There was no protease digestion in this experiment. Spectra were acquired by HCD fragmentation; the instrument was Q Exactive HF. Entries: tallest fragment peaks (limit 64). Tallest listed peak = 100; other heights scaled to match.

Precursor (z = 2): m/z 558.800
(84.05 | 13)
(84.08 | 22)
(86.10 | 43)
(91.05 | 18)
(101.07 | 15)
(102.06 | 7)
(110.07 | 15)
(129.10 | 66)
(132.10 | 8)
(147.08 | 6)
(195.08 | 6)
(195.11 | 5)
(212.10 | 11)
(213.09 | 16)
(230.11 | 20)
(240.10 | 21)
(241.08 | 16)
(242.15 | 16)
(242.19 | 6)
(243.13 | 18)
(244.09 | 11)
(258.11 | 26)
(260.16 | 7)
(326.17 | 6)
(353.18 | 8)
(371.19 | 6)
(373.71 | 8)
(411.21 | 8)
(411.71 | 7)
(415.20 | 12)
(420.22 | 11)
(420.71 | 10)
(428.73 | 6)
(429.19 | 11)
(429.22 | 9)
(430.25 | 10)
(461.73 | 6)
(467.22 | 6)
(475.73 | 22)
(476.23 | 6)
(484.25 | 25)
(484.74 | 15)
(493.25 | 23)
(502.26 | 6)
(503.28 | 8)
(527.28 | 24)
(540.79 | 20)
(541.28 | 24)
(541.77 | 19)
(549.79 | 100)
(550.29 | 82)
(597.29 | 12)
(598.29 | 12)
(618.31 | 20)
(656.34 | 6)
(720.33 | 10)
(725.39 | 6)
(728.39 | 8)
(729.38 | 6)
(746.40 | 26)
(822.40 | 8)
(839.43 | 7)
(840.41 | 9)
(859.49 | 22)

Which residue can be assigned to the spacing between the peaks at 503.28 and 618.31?
The residue mass of aspartate (D) is 115.03, which matches the gap of 115.03.

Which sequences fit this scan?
{"QEIKDKDQL": "secure"}

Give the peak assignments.
- imm E-H2O, 84.05
- imm K-NH3, 84.08
- imm L/I, 86.10
- a1, 101.07
- imm E, 102.06
- y1, 132.10
- a2, 230.11
- b2-H2O, 240.10
- b2-NH3, 241.08
- y2-H2O, 242.15
- int. IK, 242.19
- y2-NH3, 243.13
- int. DQ, 244.09
- b2, 258.11
- y2, 260.16
- b3-H2O, 353.18
- b3, 371.19
- y6^2, 373.71
- b7-H2O^2, 420.22
- b7-NH3^2, 420.71
- b7^2, 429.22
- y7^2, 430.25
- b8-H2O^2, 484.25
- b8-NH3^2, 484.74
- b8^2, 493.25
- y4, 503.28
- parent-H2O^2, 549.79
- parent-NH3^2, 550.29
- b5-NH3, 597.29
- y5, 618.31
- b6-NH3, 725.39
- y6-H2O, 728.39
- y6-NH3, 729.38
- y6, 746.40
- b7-H2O, 839.43
- b7-NH3, 840.41
- y7, 859.49

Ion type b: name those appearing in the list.
b2, b3, b7 and b8.

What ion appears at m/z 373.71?
The ion y6^2 accounts for m/z 373.71: the last 6 residues (KDKDQL), charge 2+.

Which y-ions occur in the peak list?
y1, y2, y4, y5, y6 and y7.